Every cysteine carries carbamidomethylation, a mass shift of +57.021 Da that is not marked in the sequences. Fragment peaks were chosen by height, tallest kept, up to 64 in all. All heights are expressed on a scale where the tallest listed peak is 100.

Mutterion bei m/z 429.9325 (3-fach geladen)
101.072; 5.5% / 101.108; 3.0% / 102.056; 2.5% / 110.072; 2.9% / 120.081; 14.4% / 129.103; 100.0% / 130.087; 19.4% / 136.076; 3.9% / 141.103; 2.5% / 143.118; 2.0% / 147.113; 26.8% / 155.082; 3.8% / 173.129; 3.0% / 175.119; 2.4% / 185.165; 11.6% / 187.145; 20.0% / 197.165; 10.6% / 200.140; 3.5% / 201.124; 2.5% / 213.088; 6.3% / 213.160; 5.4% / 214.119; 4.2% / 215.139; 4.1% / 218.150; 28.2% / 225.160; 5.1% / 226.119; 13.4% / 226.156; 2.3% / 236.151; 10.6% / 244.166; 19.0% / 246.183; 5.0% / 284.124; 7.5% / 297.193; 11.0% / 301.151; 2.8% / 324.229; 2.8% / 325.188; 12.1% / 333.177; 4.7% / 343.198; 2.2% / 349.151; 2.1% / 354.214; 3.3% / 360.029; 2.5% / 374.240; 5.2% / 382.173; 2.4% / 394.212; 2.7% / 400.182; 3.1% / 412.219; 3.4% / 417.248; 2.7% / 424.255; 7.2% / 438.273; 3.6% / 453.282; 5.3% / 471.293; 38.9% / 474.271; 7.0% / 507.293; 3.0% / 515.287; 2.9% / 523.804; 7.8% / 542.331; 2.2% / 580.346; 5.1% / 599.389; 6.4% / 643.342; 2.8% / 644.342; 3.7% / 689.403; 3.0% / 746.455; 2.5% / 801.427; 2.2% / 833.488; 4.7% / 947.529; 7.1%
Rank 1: KIVNSFKPGAVK (0.99)
Mods: none; Formula: C60H102N16O15; Precursor neutral mass: 1286.776 Da; Residues whose order the peaks leave open: G9-A10
Peaks accounted for:
* 147.113 = y1
* 246.183 = y2
* 374.240 = y4
* 471.293 = y5
* 236.151 = y5++
* 599.389 = y6
* 746.455 = y7
* 833.488 = y8
* 417.248 = y8++
* 947.529 = y9
* 474.271 = y9++
* 523.804 = y10++
* 580.346 = y11++
* 542.331 = b5
* 689.403 = b6
* 129.103 = y1-H2O
* 130.087 = y1-NH3
* 515.287 = y10-NH3++
* 225.160 = b2-NH3
* 324.229 = b3-NH3
* 438.273 = b4-NH3
* 101.108 = a1
* 424.255 = p-NH3+++
* 226.119 = internal-PGA
* 301.151 = internal-VNS
* 325.188 = internal-PGAV
* 349.151 = internal-NSF
* 354.214 = internal-KPGA
* 120.081 = imm F

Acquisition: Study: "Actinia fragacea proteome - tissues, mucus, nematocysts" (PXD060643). Taxonomy: Actinia fragacea. Conditions of this sample: extract: SDT buffer protein extract, trypsin digest. The peptides come from proteins digested with trypsin. Run on Q Exactive HF, fragmented with HCD.